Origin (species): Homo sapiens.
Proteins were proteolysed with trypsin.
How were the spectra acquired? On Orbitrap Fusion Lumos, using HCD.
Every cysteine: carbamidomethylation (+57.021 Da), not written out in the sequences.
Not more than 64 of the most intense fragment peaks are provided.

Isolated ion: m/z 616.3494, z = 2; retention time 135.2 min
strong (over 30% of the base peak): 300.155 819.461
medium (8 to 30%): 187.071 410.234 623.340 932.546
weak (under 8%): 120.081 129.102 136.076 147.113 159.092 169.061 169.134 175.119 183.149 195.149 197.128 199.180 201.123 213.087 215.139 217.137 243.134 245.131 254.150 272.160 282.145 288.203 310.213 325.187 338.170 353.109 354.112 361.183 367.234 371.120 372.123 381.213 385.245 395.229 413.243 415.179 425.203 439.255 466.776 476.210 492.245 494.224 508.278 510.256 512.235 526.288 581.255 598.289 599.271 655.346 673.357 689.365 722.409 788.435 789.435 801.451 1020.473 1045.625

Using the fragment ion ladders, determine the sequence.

Precursor m/z 616.3494, charge 2+, neutral mass 1230.684 Da.

We read the y series from the C-terminus, starting from water plus a proton (19.018):
y1 147.113: +128.095 = K
y3 381.213: +234.100 = maybe A + Y, or F + S, or H + P; order not shown
y4 510.256: +129.043 = E
y5 623.340: +113.084 = L/I
y6 722.409: +99.069 = V
y7 819.461: +97.052 = P
y8 932.546: +113.085 = L/I
y9 1045.625: +113.079 = L/I
End of the y ladder to MH+: 186.07 = maybe W, or A + D, or E + G; order not shown

The b-ion series, read from the N-terminus, with a start of 1.007 (one proton):
b ion 187.071: +186.064 = maybe W, or A + D, or E + G; order not shown
b ion 300.155: +113.084 = L/I
b ion 413.243: +113.088 = L/I

Combined: <186.064>LLPVLE<234.100>K. These steps give only the mass of each gap. Leu and Ile weigh the same, so both are written L.

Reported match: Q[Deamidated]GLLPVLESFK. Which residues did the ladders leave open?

186.064: Q[Deamidated]G, 186.064 by calculation
234.100: SF, 234.100 by calculation
The whole peptide comes to 1230.686 Da, against 1230.684 measured.

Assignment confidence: firm, 99%
What each peak is:
ion	m/z
imm(F)	120.081
y_1-H2O	129.102
y_1	147.113
b_2-H2O	169.061
int(PV-CO)	169.134
b_2	187.071
int(PV)	197.128
int(LE-CO)	215.139
int(LE)	243.134
a_3	272.160
b_3-H2O	282.145
b_3	300.155
int(LPV)	310.213
y_3	381.213
a_4	385.245
b_4-H2O	395.229
y_7 2+	410.234
b_4	413.243
int(PVLE)	439.255
y_8 2+	466.776
y_4-H2O	492.245
y_4	510.256
int(PVLES)	526.288
y_5	623.340
int(PVLESF)	673.357
y_6	722.409
y_7-H2O	801.451
y_7	819.461
y_8	932.546
y_9	1045.625